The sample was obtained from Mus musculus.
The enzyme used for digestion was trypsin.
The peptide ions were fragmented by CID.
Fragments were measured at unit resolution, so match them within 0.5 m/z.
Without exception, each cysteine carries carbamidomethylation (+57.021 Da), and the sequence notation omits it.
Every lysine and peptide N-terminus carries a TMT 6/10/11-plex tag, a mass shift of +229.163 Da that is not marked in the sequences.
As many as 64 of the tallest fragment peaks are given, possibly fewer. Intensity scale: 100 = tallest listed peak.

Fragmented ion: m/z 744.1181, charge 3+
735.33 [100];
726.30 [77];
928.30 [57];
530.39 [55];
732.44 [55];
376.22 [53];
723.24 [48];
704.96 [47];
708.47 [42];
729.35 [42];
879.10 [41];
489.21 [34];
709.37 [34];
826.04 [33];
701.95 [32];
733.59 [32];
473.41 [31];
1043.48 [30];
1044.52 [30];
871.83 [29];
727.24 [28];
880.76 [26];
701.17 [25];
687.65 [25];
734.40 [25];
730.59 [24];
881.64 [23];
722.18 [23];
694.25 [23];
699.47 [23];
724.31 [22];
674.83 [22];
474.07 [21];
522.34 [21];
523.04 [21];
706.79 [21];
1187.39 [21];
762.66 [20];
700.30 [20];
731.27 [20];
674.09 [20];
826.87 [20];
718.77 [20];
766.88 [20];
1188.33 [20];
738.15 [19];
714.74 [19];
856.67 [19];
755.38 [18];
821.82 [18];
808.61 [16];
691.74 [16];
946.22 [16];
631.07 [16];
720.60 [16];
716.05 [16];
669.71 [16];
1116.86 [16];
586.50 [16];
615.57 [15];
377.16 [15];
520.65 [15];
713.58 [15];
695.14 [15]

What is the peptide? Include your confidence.
TQAFGVLLQPLACILK, very high, 99%

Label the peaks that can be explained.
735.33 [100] [b12++];
726.30 [77] [n/a];
928.30 [57] [b15++];
530.39 [55] [b8++ or b3];
732.44 [55] [n/a];
376.22 [53] [y1];
723.24 [48] [n/a];
704.96 [47] [n/a];
708.47 [42] [n/a];
729.35 [42] [n/a];
879.10 [41] [n/a];
489.21 [34] [y2];
709.37 [34] [n/a];
826.04 [33] [n/a];
701.95 [32] [n/a];
733.59 [32] [n/a];
473.41 [31] [n/a];
1043.48 [30] [y7];
1044.52 [30] [n/a];
871.83 [29] [b14++];
727.24 [28] [n/a];
880.76 [26] [n/a];
701.17 [25] [n/a];
687.65 [25] [n/a];
734.40 [25] [n/a];
730.59 [24] [n/a];
881.64 [23] [n/a];
722.18 [23] [n/a];
694.25 [23] [n/a];
699.47 [23] [y10++ or b11++];
724.31 [22] [n/a];
674.83 [22] [n/a];
474.07 [21] [n/a];
522.34 [21] [n/a];
523.04 [21] [n/a];
706.79 [21] [n/a];
1187.39 [21] [n/a];
762.66 [20] [n/a];
700.30 [20] [n/a];
731.27 [20] [n/a];
674.09 [20] [n/a];
826.87 [20] [n/a];
718.77 [20] [n/a];
766.88 [20] [n/a];
1188.33 [20] [n/a];
738.15 [19] [p-H2O+++];
714.74 [19] [n/a];
856.67 [19] [n/a];
755.38 [18] [n/a];
821.82 [18] [n/a];
808.61 [16] [n/a];
691.74 [16] [n/a];
946.22 [16] [n/a];
631.07 [16] [n/a];
720.60 [16] [n/a];
716.05 [16] [n/a];
669.71 [16] [n/a];
1116.86 [16] [n/a];
586.50 [16] [y8++];
615.57 [15] [n/a];
377.16 [15] [y1 13C];
520.65 [15] [n/a];
713.58 [15] [n/a];
695.14 [15] [n/a]